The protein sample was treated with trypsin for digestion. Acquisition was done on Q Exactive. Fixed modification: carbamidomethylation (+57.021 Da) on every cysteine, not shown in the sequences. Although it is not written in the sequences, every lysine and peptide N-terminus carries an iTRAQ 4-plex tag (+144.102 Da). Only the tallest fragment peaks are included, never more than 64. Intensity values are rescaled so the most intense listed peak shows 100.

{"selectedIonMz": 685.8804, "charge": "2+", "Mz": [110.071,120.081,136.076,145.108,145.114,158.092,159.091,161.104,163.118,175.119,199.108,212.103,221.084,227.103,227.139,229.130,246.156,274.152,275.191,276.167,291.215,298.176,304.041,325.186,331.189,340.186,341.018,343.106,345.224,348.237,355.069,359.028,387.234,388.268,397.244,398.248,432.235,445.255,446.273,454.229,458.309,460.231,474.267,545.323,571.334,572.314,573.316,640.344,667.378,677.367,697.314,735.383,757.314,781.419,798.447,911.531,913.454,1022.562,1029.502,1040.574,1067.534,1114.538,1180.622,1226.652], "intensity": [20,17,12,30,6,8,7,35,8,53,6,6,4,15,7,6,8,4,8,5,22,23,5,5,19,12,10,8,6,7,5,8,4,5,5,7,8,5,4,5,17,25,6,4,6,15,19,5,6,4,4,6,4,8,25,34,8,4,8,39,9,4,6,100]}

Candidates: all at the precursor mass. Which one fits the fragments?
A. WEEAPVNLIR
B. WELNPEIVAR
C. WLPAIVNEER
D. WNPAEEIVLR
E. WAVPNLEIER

B, namely WELNPEIVAR. The number of matched b and y ions is 5 for A, 11 for B, 3 for C, 3 for D and 3 for E.

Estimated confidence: almost certain
Peak assignments: 175.12 is y1+, 246.16 is y2+, 345.22 is y3+, 458.31 is y4+, 798.45 is y7+, 911.53 is y8+, 1040.57 is y9+, 331.19 is b1+, 460.23 is b2+, 573.32 is b3+, 913.45 is b6+, 158.09 is y1-NH3+, 229.13 is y2-NH3+, 667.38 is y6-NH3+, 781.42 is y7-NH3+, 1022.56 is y9-H2O+, 432.24 is a2+, 545.32 is a3+, 677.37 is p-NH3++, 325.19 is int(LNP), 340.19 is int(PEI), 454.23 is int(ELNP), 159.09 is immonium W, 145.11 is tag ion